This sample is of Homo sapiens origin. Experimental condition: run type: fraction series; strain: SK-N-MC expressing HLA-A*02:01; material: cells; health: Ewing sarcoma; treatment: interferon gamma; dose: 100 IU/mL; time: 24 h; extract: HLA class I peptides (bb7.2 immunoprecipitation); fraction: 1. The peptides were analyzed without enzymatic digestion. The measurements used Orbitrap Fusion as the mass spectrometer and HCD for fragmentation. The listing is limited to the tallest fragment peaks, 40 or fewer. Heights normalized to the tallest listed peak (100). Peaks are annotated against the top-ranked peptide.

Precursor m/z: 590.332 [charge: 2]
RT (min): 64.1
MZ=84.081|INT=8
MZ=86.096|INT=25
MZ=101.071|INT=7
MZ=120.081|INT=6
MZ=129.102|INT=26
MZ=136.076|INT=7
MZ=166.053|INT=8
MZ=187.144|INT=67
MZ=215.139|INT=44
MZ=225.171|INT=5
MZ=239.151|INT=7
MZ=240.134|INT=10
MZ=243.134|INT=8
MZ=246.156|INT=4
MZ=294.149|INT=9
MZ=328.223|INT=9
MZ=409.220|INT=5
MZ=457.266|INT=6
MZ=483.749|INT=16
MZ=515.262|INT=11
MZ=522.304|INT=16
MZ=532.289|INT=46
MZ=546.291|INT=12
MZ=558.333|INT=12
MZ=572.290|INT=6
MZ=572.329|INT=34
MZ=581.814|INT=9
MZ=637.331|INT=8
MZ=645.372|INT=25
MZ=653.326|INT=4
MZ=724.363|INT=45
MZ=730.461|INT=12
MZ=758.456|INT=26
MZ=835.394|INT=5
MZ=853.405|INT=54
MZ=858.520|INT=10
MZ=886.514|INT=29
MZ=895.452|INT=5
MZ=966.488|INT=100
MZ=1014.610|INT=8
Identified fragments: 166.053 = y_1, 294.149 = y_2, 532.289 = b_4, 645.372 = b_5, 758.456 = b_6, 886.514 = b_7, 1014.610 = b_8, 515.262 = b_4-NH3, 730.461 = a_6, 858.520 = a_7, 558.333 = precursor-CH4SO 2+, 581.814 = precursor-NH3 2+, 84.081 = imm(K-NH3), 86.096 = imm(L/I), 101.071 = imm(Q), 120.081 = imm(F)
Rank 1: RLFDLIQKM(+15.99) [0.99]
Chemical formula: C53H90N14O14S | Calculated monoisotopic mass: 1178.6482 Da | Intensity explained: 33% | Backbone bonds with an ion: 5 of 8 | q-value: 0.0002
Likely interfering peptide: TLLESDLYRA/2 at m/z 590.81, with 215.139 = b_2, 246.156 = y_2, 328.223 = b_3, 409.220 = y_3, 457.266 = b_4, 522.304 = y_4, 637.331 = y_5, 724.363 = y_6, 853.405 = y_7, 966.488 = y_8